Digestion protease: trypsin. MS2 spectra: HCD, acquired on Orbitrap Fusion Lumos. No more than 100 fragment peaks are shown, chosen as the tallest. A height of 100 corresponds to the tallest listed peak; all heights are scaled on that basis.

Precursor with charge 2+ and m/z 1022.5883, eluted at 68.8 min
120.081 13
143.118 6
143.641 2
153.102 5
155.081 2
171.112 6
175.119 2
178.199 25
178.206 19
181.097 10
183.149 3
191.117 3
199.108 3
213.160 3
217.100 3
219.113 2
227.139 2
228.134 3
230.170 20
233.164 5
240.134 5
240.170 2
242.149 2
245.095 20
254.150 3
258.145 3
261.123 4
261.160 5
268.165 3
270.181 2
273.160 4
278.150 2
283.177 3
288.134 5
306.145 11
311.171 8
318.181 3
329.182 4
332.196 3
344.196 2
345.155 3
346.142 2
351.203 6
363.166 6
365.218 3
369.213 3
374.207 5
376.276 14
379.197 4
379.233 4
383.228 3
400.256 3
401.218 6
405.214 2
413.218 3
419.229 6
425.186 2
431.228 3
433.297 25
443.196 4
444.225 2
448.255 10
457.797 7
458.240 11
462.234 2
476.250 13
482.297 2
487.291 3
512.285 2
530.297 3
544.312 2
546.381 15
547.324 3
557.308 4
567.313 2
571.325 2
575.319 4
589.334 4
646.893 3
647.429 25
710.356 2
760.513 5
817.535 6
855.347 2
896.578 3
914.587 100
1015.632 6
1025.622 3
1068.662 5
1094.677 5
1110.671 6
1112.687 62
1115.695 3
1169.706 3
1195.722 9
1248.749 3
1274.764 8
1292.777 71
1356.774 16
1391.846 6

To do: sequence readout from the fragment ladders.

The neutral mass is 2043.162 Da for the 2+ precursor at m/z 1022.5883.

Beginning at water plus a proton (19.018), read the y ions from the C-terminus:
y1 376.276: +357.258 = K(+229.16)
y2 433.297: +57.021 = G
y3 546.381: +113.084 = L/I
y4 647.429: +101.048 = T
y5 760.513: +113.084 = L/I
y6 817.535: +57.022 = G
y7 914.587: +97.052 = P
y8 1015.632: +101.045 = T
y9 1112.687: +97.055 = P
y11 1356.774: +244.087 = a gap (could be D + E, or M(+15.99) + P, in either order)
Last y ion to MH+: 687.40 = an open gap

b ions in order from the N-terminus, measured from a proton (1.007):
b2 171.112: +170.105 = a gap (could be A + V, or G + L/I, in either order)
b3 258.145: +87.033 = S
b4 329.182: +71.037 = A
b5 476.250: +147.068 = F
b6 589.334: +113.084 = L/I

The complement of y 1356.774 lies 99.07 from b 589.334: V

From these steps alone: {170.105}SAFLV{244.087}PTPGLTLGK[TMT6plex]. Leu and Ile weigh the same, so both are written L.

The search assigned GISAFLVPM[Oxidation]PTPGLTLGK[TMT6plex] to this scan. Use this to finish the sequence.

170.105: GI, 170.106 by calculation
244.087: PM[Oxidation], 244.088 by calculation
Its calculated mass is 2043.164 Da, and the precursor gives 2043.162.

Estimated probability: 0.95
Peaks accounted for:
y(1)	376.276
y(2)	433.297
y(3)	546.381
y(4)	647.429
y(5)	760.513
y(6)	817.535
y(7)	914.587
y(8)	1015.632
y(9)	1112.687
y(11)	1356.774
b(2)	171.112
b(3)	258.145
b(4)	329.182
b(5)	476.250
b(6)	589.334
y(7)-H2O	896.578
y(9)-H2O	1094.677
y(10)-CH4SO	1195.722
y(11)-CH4SO	1292.777
y(12)-CH4SO	1391.846
b(2)-H2O	153.102
b(3)-H2O	240.134
b(4)-H2O	311.171
b(5)-H2O	458.240
b(6)-H2O	571.325
a(2)	143.118
a(5)	448.255
PG internal	155.081
PT-H2O internal	181.097
AF-CO internal	191.117
PT internal	199.108
LV internal	213.160
PM[Oxidation]-CO internal	217.100
AF internal	219.113
FL-CO internal	233.164
PM[Oxidation] internal	245.095
FL internal	261.160
PGL internal	268.165
SAF-H2O internal	288.134
SAF internal	306.145
AFL internal	332.196
M[Oxidation]PT internal	346.142
TPGL internal	369.213
ISAF internal	419.229
PM[Oxidation]PT internal	443.196
PGLTL internal	482.297
PTPGLT internal	567.313
Imm-F	120.081
cleaved tag	230.170